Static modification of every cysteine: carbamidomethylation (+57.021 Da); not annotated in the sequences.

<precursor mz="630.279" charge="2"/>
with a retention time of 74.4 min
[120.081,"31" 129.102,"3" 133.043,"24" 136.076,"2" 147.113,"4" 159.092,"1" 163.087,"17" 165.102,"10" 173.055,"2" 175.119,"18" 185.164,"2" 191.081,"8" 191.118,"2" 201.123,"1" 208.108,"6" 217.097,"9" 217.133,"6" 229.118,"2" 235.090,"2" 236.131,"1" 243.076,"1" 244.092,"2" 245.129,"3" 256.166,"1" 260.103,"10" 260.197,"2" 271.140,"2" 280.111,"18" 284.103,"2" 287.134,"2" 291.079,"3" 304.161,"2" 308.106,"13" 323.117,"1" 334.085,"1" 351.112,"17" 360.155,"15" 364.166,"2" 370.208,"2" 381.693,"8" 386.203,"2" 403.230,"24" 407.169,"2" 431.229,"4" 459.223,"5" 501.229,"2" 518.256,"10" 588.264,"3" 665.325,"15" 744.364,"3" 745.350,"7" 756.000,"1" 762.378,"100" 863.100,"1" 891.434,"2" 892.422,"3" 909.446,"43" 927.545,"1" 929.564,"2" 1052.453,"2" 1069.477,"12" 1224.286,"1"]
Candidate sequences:
- [+43.0058]-FCFPFDVER	99%
Modified residues: carbamylation on the N-terminus
Molecular formula: C58H78N14O16S
Monoisotopic mass: 1258.5441 Da
Observed mass: 1258.543 Da
Marked peaks: 120.081 -> immonium F, 133.043 -> immonium C(cam), 163.087 -> a1, 175.119 -> y1, 191.081 -> b1, 201.123 -> int. VE-CO, 217.133 -> int. FP-CO, 229.118 -> int. VE, 245.129 -> int. FP, 280.111 -> int. CF-CO, 287.134 -> y2-NH3, 304.161 -> y2, 308.106 -> int. CF, 323.117 -> a2, 351.112 -> b2, 360.155 -> int. PFD, 381.693 -> y6++, 386.203 -> y3-NH3, 403.230 -> y3, 459.223 -> int. PFDV, 501.229 -> y4-NH3, 518.256 -> y4, 588.264 -> int. PFDVE, 665.325 -> y5, 744.364 -> y6-H2O, 745.350 -> y6-NH3, 762.378 -> y6, 891.434 -> y7-H2O, 892.422 -> y7-NH3, 909.446 -> y7, 1052.453 -> y8-NH3, 1069.477 -> y8

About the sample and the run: Species sampled: Homo sapiens. The sample: clinical group: histologically normal; time: adult; material: CD4+ T cells; extract: basic reversed-phase peptide fractionation; method: basic reversed-phase fractionation, LTQ Orbitrap Elite; fraction: 16. Protein digestion was performed with trypsin. Fragmentation used: HCD.